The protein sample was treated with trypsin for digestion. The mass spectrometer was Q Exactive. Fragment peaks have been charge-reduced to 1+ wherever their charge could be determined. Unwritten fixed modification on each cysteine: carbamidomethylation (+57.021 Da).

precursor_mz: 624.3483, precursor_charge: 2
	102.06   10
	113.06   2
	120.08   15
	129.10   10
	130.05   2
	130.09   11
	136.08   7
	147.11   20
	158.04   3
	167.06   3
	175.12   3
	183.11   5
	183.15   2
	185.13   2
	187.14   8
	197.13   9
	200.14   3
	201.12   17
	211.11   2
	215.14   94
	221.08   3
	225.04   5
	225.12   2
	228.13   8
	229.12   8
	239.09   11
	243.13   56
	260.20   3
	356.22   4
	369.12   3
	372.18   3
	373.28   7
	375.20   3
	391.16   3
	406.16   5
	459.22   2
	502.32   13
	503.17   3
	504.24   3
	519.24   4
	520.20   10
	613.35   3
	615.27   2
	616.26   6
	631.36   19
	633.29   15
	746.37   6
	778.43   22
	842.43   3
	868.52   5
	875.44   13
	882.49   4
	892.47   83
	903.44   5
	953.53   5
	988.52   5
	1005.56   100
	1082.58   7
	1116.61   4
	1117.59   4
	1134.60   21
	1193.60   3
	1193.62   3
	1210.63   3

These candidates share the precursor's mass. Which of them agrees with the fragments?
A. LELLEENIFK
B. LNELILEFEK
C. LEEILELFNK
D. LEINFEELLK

Candidate D, LEINFEELLK. Match counts for b and y ions: 6 for A, 4 for B, 5 for C and 12 for D.

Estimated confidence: near certain, 99%
Fragment annotation:
102.06,immonium E
120.08,immonium F
129.10,y_1-H2O
130.09,y_1-NH3
147.11,y_1
200.14,internal-IN-CO
215.14,a_2
225.12,b_2-H2O
228.13,internal-IN
243.13,b_2
260.20,y_2
356.22,b_3
372.18,internal-EEL
373.28,y_3
375.20,internal-INF
391.16,internal-NFE
406.16,internal-FEE
502.32,y_4
504.24,internal-EINF
519.24,internal-FEEL
613.35,y_5-H2O
631.36,y_5
746.37,b_6
778.43,y_6
875.44,y_7-NH3
892.47,y_7
1005.56,y_8
1134.60,y_9